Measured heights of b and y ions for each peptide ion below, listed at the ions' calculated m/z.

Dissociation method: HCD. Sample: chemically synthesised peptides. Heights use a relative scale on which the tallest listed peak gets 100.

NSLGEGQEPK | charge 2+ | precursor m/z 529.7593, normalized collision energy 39
peak(147.113, 18) <y1>
peak(202.082, 37) <b2>
peak(244.166, 100) <y2>
peak(315.166, 14) <b3>
peak(373.208, 7) <y3>
peak(501.267, 3) <y4>
peak(558.288, 32) <y5>
peak(687.331, 12) <y6>
peak(744.352, 81) <y7>
peak(857.436, 20) <y8>
peak(944.468, 3) <y9>

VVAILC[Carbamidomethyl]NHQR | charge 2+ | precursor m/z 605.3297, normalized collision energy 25
peak(175.119, 37) <y1>
peak(199.144, 41) <b2>
peak(270.181, 50) <b3>
peak(303.178, 12) <y2>
peak(357.659, 2) <y5(2+)>
peak(383.265, 21) <b4>
peak(414.201, 13) <y6(2+)>
peak(440.236, 6) <y3>
peak(470.743, 26) <y7(2+)>
peak(496.349, 8) <b5>
peak(506.261, 100) <y8(2+)>
peak(554.279, 11) <y4>
peak(555.795, 24) <y9(2+)>
peak(714.310, 51) <y5>
peak(827.394, 66) <y6>
peak(907.482, 7) <b8>
peak(940.478, 23) <y7>
peak(1011.515, 59) <y8>
peak(1035.540, 15) <b9>
peak(1110.584, 3) <y9>

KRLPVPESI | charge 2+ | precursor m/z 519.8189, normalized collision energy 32
peak(132.102, 14) <y1>
peak(219.134, 33) <y2>
peak(248.174, 1) <b4(2+)>
peak(285.203, 4) <b2>
peak(297.708, 4) <b5(2+)>
peak(346.234, 13) <b6(2+)>
peak(348.177, 2) <y3>
peak(398.287, 4) <b3>
peak(410.756, 20) <b7(2+)>
peak(445.229, 37) <y4>
peak(454.272, 20) <b8(2+)>
peak(495.340, 3) <b4>
peak(544.298, 1) <y5>
peak(594.409, 100) <b5>
peak(691.461, 3) <b6>
peak(820.504, 43) <b7>
peak(907.536, 9) <b8>
peak(910.536, 2) <y8>

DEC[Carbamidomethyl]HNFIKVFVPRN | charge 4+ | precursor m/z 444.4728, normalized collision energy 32
peak(133.061, 5) <y1>
peak(193.611, 13) <y3(2+)>
peak(245.077, 6) <b2>
peak(289.162, 4) <y2>
peak(386.215, 100) <y3>
peak(430.261, 3) <y7(2+)>
peak(485.283, 10) <y4>
peak(510.938, 3) <y12(3+)>
peak(572.266, 6) <b9(2+)>
peak(632.352, 25) <y5>
peak(645.800, 3) <b10(2+)>
peak(656.209, 3) <b5>
peak(685.888, 1) <y11(2+)>
peak(731.420, 12) <y6>
peak(803.278, 7) <b6>
peak(859.515, 3) <y7>
peak(916.362, 10) <b7>
peak(1044.457, 1) <b8>

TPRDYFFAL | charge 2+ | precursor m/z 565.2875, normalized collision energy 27
peak(132.102, 35) <y1>
peak(203.139, 55) <y2>
peak(350.207, 6) <y3>
peak(390.687, 7) <b6(2+)>
peak(464.222, 21) <b7(2+)>
peak(470.236, 1) <b4>
peak(499.740, 17) <b8(2+)>
peak(633.299, 8) <b5>
peak(780.367, 67) <b6>
peak(927.436, 100) <b7>
peak(998.473, 55) <b8>

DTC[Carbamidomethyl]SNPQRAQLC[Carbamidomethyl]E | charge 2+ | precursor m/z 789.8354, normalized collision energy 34
peak(148.060, 9) <y1>
peak(217.082, 18) <b2>
peak(308.091, 100) <y2>
peak(377.113, 13) <b3>
peak(421.175, 15) <y3>
peak(464.145, 4) <b4>
peak(480.204, 3) <b8(2+)>
peak(501.245, 4) <y8(2+)>
peak(515.722, 4) <b9(2+)>
peak(549.234, 2) <y4>
peak(578.188, 4) <b5>
peak(579.751, 4) <b10(2+)>
peak(620.271, 2) <y5>
peak(636.294, 3) <b11(2+)>
peak(675.240, 1) <b6>
peak(776.372, 12) <y6>
peak(904.431, 4) <y7>
peak(959.400, 11) <b8>
peak(1001.483, 82) <y8>
peak(1030.437, 8) <b9>
peak(1115.526, 13) <y9>
peak(1158.496, 22) <b10>
peak(1202.558, 14) <y10>
peak(1271.580, 13) <b11>
peak(1362.589, 1) <y11>

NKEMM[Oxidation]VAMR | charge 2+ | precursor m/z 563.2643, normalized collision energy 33
peak(175.119, 32) <y1>
peak(243.145, 33) <b2>
peak(306.159, 6) <y2>
peak(372.188, 32) <b3>
peak(377.197, 19) <y3>
peak(476.265, 17) <y4>
peak(503.228, 5) <b4>
peak(506.243, 44) <y8(2+)>
peak(623.300, 20) <y5>
peak(749.332, 5) <b6>
peak(754.341, 65) <y6>
peak(883.383, 100) <y7>

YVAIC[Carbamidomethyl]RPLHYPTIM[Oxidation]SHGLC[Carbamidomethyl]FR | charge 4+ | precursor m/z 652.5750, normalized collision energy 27
peak(175.119, 3) <y1>
peak(263.139, 25) <b2>
peak(334.176, 8) <b3>
peak(445.550, 3) <y11(3+)>
peak(482.218, 1) <y3>
peak(555.797, 14) <b9(2+)>
peak(568.771, 1) <y9(2+)>
peak(619.294, 3) <y10(2+)>
peak(637.329, 12) <b10(2+)>
peak(652.324, 20) <y5>
peak(652.659, 11) <b16(3+)>
peak(667.670, 1) <y16(3+)>
peak(667.821, 39) <y11(2+)>
peak(721.013, 16) <y17(3+)>
peak(749.352, 9) <y12(2+)>
peak(758.708, 16) <y18(3+)>
peak(782.387, 100) <y19(3+)>
peak(789.382, 3) <y6>
peak(815.410, 9) <y20(3+)>
peak(876.414, 5) <y7>
peak(973.529, 3) <b8>
peak(1023.450, 3) <y8>
peak(1110.588, 1) <b9>
peak(1334.634, 3) <y11>

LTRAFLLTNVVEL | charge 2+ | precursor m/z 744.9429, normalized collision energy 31
peak(132.102, 9) <y1>
peak(215.139, 4) <b2>
peak(261.145, 21) <y2>
peak(351.719, 4) <b6(2+)>
peak(360.213, 16) <y3>
peak(371.240, 5) <b3>
peak(408.261, 8) <b7(2+)>
peak(442.277, 3) <b4>
peak(458.784, 13) <b8(2+)>
peak(459.281, 7) <y4>
peak(515.806, 55) <b9(2+)>
peak(565.340, 83) <b10(2+)>
peak(589.346, 14) <b5>
peak(702.430, 36) <b6>
peak(815.514, 47) <b7>
peak(916.561, 32) <b8>
peak(1030.604, 100) <b9>
peak(1129.673, 87) <b10>
peak(1228.741, 71) <b11>
peak(1357.784, 7) <b12>